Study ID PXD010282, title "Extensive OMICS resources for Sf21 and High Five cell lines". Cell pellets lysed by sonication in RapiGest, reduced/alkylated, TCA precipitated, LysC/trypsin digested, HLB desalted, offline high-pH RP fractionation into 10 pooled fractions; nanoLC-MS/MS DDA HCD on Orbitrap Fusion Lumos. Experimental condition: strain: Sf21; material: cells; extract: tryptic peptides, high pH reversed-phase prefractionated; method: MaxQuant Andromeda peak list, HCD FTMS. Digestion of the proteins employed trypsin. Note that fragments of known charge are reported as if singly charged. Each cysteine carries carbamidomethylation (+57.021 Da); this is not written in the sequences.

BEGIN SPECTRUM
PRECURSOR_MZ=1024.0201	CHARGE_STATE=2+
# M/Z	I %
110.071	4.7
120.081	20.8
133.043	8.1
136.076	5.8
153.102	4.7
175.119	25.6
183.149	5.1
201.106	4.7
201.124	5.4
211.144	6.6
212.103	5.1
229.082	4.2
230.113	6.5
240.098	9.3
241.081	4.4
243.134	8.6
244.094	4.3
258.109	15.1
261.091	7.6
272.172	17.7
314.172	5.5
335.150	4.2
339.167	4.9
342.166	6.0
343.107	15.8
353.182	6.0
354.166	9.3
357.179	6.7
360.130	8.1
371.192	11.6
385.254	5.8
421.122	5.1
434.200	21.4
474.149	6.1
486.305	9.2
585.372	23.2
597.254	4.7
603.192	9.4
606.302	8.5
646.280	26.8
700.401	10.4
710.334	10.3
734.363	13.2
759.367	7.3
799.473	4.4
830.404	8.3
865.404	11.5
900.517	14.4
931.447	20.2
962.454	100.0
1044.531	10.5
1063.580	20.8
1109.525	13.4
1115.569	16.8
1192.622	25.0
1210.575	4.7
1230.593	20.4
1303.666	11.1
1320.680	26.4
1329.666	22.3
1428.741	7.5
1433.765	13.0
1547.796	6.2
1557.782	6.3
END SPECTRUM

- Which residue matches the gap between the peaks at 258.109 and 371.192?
  The spacing comes out at 113.083. That corresponds to leucine or isoleucine (L/I), residue mass 113.084.

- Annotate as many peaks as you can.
  y(1) +R (175.12); y(2) +P (272.17); y(3) +L (385.25); y(4) +T (486.31); y(5) +V (585.37); y(6) +D (700.40); y(7) +V (799.47); y(8) +T (900.52); y(9) +Y (1063.58); y(10) +E (1192.62); y(11) +Q (1320.68); y(12) +L (1433.77); y(13) +N (1547.80); b(2) +QE (258.11); b(3) +L (371.19); y(11)-NH3 (1303.67); b(2)-H2O (240.10); b(2)-NH3 (241.08); b(3)-H2O (353.18); b(3)-NH3 (354.17); b(5)-NH3 (597.25); b(6)-NH3 (710.33); a(2) (230.11); internal-VDV (314.17); internal-LEN-H2O (339.17); internal-LEN (357.18); imm(Y) (136.08)

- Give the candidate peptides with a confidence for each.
  * QELENLQEYTVDVTLPR - 99%

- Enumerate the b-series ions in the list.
  b2 and b3.

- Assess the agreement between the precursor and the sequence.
  Error -0.6 ppm vs. calculated m/z 1024.0208.

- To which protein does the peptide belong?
  Uncharacterized protein LOC118278054 (LOC118278054, A0A9R0EZH0, Spodoptera frugiperda), residues 322 to 338 (not unique: other genes encoding it, 1).